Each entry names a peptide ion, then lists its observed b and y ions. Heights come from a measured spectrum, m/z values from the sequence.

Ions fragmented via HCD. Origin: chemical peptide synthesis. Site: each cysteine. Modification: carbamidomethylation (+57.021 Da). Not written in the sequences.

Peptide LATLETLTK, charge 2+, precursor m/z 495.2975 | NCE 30
147.113 5 (y1), 185.128 48 (b2), 248.160 9 (y2),
286.176 10 (b3), 352.713 5 (y6(2+)), 361.245 5 (y3),
403.237 7 (y7(2+)), 462.292 16 (y4), 591.335 42 (y5),
629.350 2 (b6), 704.419 30 (y6), 805.467 100 (y7),
876.504 41 (y8)

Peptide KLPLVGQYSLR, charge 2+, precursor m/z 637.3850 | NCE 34
175.119 15 (y1), 242.186 20 (b2), 288.203 3 (y2),
339.239 2 (b3), 375.235 5 (y3), 516.795 92 (y9(2+)),
538.298 10 (y4), 573.338 5 (y10(2+)), 666.357 7 (y5),
723.378 70 (y6), 822.447 75 (y7), 935.531 25 (y8),
1032.584 100 (y9), 1145.668 7 (y10)

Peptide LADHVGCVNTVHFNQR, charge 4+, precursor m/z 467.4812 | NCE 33
175.119 9 (y1), 185.128 5 (b2), 219.111 2 (b4(2+)),
297.156 4 (b6(2+)), 303.178 5 (y2), 351.178 47 (y5(2+)),
400.712 10 (y6(2+)), 417.220 18 (y3), 437.214 9 (b4),
451.236 7 (y7(2+)), 508.257 15 (y8(2+)), 523.256 26 (y13(3+)),
536.283 3 (b5), 557.791 12 (y9(2+)), 561.599 10 (y14(3+)),
564.289 59 (y4), 585.278 29 (y15(3+)), 593.304 5 (b6),
637.807 8 (y10(2+)), 666.317 57 (y11(2+)), 701.348 100 (y5),
715.852 27 (y12(2+)), 753.335 9 (b7), 784.381 3 (y13(2+)),
800.416 19 (y6), 852.403 2 (b8), 901.464 12 (y7),
966.446 1 (b9), 1015.507 18 (y8), 1114.575 4 (y9)

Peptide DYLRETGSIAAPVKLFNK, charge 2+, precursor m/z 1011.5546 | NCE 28
147.113 7 (y1), 261.156 17 (y2), 279.098 4 (b2),
408.224 32 (y3), 521.308 36 (y4), 548.283 7 (b4),
649.403 21 (y5), 677.325 8 (b5), 807.946 79 (b15(2+)),
815.967 6 (y15(2+)), 845.524 56 (y7), 872.509 6 (y16(2+)),
881.480 43 (b16(2+)), 916.561 18 (y8), 922.427 6 (b8),
938.502 57 (b17(2+)), 954.041 100 (y17(2+)), 987.599 12 (y9),
1035.510 12 (b9), 1106.548 24 (b10), 1177.585 86 (b11),
1345.784 8 (y13), 1373.706 15 (b13), 1501.801 7 (b14)

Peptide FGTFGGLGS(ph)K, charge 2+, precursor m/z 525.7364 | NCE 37
147.113 37 (y1), 205.097 100 (b2), 306.145 35 (b3),
314.111 5 (y2), 484.217 5 (y4), 541.238 7 (y5),
598.260 29 (y6), 745.328 13 (y7), 846.376 7 (y8),
903.397 10 (y9)

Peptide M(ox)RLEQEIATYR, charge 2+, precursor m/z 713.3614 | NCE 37
175.119 100 (y1), 304.144 5 (b2), 337.668 3 (b5(2+)),
338.182 21 (y2), 402.189 7 (b6(2+)), 417.228 1 (b3),
439.230 19 (y3), 458.731 1 (b7(2+)), 494.250 3 (b8(2+)),
510.267 40 (y4), 546.270 7 (b4), 623.351 60 (y5),
639.844 61 (y10(2+)), 752.394 35 (y6), 803.372 21 (b6),
880.452 56 (y7), 916.456 5 (b7), 987.493 5 (b8),
1009.495 44 (y8), 1088.541 3 (b9), 1122.579 59 (y9),
1251.604 1 (b10)

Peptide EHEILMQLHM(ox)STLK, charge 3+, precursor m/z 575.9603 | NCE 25
147.113 23 (y1), 267.109 41 (b2), 366.689 7 (y6(2+)),
377.184 4 (b6(2+)), 396.151 16 (b3), 487.260 5 (y8(2+)),
509.235 7 (b4), 552.781 16 (y9(2+)), 595.312 14 (y5),
609.323 30 (y10(2+)), 665.865 34 (y11(2+)), 730.386 100 (y12(2+)),
732.371 24 (y6), 733.842 5 (b12(2+)), 753.360 6 (b6),
845.455 20 (y7), 881.419 6 (b7), 973.514 6 (y8)

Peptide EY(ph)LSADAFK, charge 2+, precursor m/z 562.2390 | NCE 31
147.113 28 (y1), 294.181 32 (y2), 365.218 34 (y3),
373.080 17 (b2), 480.245 29 (y4), 486.164 3 (b3),
551.282 38 (y5), 573.196 1 (b4), 638.314 100 (y6),
751.398 46 (y7), 759.260 1 (b6), 994.428 6 (y8)

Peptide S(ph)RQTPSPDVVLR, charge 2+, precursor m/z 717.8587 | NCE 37
175.119 93 (y1), 288.203 10 (y2), 324.107 3 (b2),
349.713 3 (y6(2+)), 387.271 7 (y3), 441.756 6 (y8(2+)),
486.340 92 (y4), 492.280 5 (y9(2+)), 601.367 2 (y5),
634.359 98 (y11(2+)), 698.420 26 (y6), 785.452 12 (y7),
882.504 100 (y8), 983.552 37 (y9), 1111.611 29 (y10)

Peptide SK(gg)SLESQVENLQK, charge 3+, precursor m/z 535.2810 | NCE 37
147.113 33 (y1), 251.653 10 (y4(2+)), 275.171 34 (y2),
316.174 6 (y5(2+)), 330.177 37 (b2), 373.688 4 (b6(2+)),
388.255 23 (y3), 417.209 28 (b3), 502.298 53 (y4),
530.293 24 (b4), 631.341 100 (y5), 659.336 47 (b5),
729.365 4 (b12(2+)), 730.409 77 (y6), 746.368 12 (b6),
858.468 6 (y7), 874.427 14 (b7), 945.500 8 (y8)